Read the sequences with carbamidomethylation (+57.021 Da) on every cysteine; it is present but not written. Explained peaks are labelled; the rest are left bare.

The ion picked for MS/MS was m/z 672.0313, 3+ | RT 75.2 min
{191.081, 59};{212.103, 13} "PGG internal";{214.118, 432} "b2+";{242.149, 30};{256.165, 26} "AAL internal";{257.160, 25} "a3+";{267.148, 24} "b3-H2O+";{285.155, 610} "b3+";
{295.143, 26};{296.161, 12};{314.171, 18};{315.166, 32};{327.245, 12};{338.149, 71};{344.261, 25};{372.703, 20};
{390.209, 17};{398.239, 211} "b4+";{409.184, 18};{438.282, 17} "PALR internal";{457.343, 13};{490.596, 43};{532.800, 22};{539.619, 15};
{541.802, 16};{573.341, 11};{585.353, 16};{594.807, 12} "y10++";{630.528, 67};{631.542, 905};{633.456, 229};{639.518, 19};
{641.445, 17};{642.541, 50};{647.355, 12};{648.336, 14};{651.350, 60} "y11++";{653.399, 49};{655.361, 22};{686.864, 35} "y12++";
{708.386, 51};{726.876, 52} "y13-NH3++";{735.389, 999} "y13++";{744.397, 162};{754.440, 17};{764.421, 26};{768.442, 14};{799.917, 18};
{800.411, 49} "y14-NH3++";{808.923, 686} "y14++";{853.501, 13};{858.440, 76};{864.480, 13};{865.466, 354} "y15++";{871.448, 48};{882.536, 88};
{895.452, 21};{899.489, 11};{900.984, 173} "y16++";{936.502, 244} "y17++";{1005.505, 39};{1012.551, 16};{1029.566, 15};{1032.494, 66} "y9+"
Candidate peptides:
- [+43.0058]-VAALFPALRPGGFQAHYR [confident, 99%]
Mods: carbamylation on the N-terminus
Molecular formula: C94H140N28O22
Monoisotopic mass: 2013.0697 Da
Mass error: +1.2 ppm
Explained intensity: 62%
Bonds covered: 9 of 17
Protein match: Sequestosome-1 (SQSTM1, Q13501)
Organism: Homo sapiens

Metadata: Sample organism: Homo sapiens. Enzyme: trypsin. Acquired with HCD fragmentation.